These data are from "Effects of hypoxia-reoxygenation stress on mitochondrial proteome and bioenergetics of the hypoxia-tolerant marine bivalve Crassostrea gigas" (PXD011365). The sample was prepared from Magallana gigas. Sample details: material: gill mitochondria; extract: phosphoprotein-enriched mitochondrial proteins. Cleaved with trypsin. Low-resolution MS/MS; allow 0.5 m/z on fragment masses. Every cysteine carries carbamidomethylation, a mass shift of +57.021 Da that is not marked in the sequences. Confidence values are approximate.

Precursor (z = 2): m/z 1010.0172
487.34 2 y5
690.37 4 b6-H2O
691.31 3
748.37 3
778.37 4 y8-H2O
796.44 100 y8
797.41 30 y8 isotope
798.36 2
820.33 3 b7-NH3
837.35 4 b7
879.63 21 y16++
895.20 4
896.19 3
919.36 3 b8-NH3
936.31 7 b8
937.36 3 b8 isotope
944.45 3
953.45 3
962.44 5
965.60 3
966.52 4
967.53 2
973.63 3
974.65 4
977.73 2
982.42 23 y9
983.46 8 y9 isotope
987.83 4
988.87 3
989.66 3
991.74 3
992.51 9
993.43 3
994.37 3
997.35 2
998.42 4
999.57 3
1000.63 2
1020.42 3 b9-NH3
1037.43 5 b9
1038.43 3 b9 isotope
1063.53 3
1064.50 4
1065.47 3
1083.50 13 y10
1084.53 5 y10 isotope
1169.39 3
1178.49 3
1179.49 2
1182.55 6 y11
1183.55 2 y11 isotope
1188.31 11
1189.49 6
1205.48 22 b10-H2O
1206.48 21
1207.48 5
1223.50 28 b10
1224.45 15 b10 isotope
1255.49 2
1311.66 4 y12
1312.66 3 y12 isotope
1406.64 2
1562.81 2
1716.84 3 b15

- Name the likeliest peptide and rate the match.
  NFPVSYEVTWPPDAIGVK
Probability correct: 99%